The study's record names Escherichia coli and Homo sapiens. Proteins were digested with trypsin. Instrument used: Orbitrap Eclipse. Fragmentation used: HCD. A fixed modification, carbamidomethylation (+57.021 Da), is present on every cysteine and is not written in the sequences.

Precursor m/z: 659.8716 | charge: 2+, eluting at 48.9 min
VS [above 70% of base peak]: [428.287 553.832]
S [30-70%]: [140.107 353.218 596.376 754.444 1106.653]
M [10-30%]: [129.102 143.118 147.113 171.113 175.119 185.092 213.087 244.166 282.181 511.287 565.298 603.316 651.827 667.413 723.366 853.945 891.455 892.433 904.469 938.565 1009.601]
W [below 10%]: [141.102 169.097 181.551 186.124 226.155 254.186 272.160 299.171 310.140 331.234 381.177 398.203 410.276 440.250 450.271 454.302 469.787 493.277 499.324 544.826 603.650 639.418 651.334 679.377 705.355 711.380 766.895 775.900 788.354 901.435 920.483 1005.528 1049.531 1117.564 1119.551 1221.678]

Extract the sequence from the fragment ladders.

The precursor appears at m/z 659.8716 with charge 2+; its neutral mass is 1317.729 Da.

Reading from the C-terminal end, the y series starts at water plus a proton (19.018):
y1 147.113: +128.095 = K
y? 331.234: +184.121 = possibly A + L/I (order not shown)
y? 428.287: +97.053 = P
y? 499.324: +71.037 = A
y? 596.376: +97.052 = P
y? 667.413: +71.037 = A
y? 754.444: +87.031 = S
y? 938.565: +184.121 = possibly A + L/I (order not shown)
y? 1009.601: +71.036 = A
y? 1106.653: +97.052 = P
y? 1221.678: +115.025 = D
Going from the last y ion to the whole peptide (MH+): 97.06 = P

b ions, from the N-terminus, starting at a proton (1.007):
b2 213.087: +212.080 = possibly D + P (order not shown)
b3 310.140: +97.053 = P
b4 381.177: +71.037 = A
b? 565.298: +184.121 = possibly A + L/I (order not shown)
b? 723.366: +158.068 = possibly A + S, or G + T (order not shown)
b? 891.455: +168.089 = possibly A + P (order not shown)
Taking water and the last b ion from MH+ leaves 409.27 = unidentified residues

From these steps alone: PDPA[184.121 Da]SAPAP[184.121 Da]K.

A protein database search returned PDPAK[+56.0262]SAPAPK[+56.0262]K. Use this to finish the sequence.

184.121 = K[+56.0262] (calculated 184.121)
184.121 = K[+56.0262] (calculated 184.121)
Its calculated mass is 1317.729 Da, and the precursor gives 1317.729.

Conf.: highly likely
Fragment ions:
  129.102 y1-H2O
  141.102 int PA-CO
  147.113 y1
  169.097 int PA
  185.092 a2
  213.087 b2
  244.166 int K[+56.0262]S-CO
  254.186 int PK[+56.0262]-CO
  272.160 int K[+56.0262]S
  282.181 int PK[+56.0262]
  310.140 b3
  331.234 y2
  353.218 int PAK[+56.0262]
  381.177 b4
  410.276 y3-H2O
  428.287 y3
  440.250 int PAK[+56.0262]S
  450.271 int PAPK[+56.0262]
  469.787 y8 2+
  499.324 y4
  511.287 int PAK[+56.0262]SA
  544.826 y10-H2O 2+
  553.832 y10 2+
  565.298 b5
  596.376 y5
  667.413 y6
  705.355 b7-H2O
  723.366 b7
  754.444 y7
  891.455 b9
  938.565 y8
  1009.601 y9
  1106.653 y10
  1221.678 y11